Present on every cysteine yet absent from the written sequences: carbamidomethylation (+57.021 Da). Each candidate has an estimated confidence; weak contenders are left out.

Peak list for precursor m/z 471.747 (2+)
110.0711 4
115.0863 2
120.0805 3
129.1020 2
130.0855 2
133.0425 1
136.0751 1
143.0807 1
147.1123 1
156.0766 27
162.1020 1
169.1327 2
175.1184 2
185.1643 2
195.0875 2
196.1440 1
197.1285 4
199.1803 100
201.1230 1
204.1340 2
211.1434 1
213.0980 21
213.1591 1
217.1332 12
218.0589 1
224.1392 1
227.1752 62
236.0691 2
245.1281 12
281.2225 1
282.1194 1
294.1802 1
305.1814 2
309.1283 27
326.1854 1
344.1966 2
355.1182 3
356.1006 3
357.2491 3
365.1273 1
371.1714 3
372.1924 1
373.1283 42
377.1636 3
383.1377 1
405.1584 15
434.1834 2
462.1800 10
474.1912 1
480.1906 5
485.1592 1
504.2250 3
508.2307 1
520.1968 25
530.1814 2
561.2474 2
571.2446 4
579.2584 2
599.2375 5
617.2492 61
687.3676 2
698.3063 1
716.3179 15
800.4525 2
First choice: LIVPFCGH
How sure: very high
Theoretical neutral mass: 941.4793 Da; Cleavages seen: 6 of 7; Protein match: Galectin-related protein (LGALSL, Q3ZCW2); Location: 36-43; Order not shown by the fragments: none
Marked peaks: 156.0766 [y1], 213.0980 [y2], 373.1283 [y3], 520.1968 [y4], 617.2492 [y5], 309.1283 [y5^2], 716.3179 [y6], 227.1752 [b2], 195.0875 [y2-H2O], 355.1182 [y3-H2O], 199.1803 [a2], 169.1327 [int(VP-CO)], 185.1643 [int(IV-CO)], 197.1285 [int(VP)], 213.1591 [int(IV)], 217.1332 [int(PF-CO)], 218.0589 [int(CG)], 245.1281 [int(PF)], 344.1966 [int(VPF)], 365.1273 [int(FCG)], 405.1584 [int(PFC)], 462.1800 [int(PFCG)], 504.2250 [int(VPFC)], 110.0711 [imm. H], 120.0805 [imm. F], 133.0425 [imm. C(cam)]

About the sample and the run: Source species: Homo sapiens. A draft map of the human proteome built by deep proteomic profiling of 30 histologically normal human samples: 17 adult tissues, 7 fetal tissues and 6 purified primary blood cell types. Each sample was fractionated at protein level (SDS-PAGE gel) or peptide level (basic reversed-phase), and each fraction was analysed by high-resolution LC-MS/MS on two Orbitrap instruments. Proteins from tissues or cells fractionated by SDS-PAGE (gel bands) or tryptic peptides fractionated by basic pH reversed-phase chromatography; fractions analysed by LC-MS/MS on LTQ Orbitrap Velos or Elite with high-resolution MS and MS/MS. Experimental condition: clinical group: histologically normal; time: adult; material: retina; extract: basic reversed-phase peptide fractionation; method: basic reversed-phase fractionation, LTQ Orbitrap Elite; fraction: 04. The spectra were recorded with HCD fragmentation.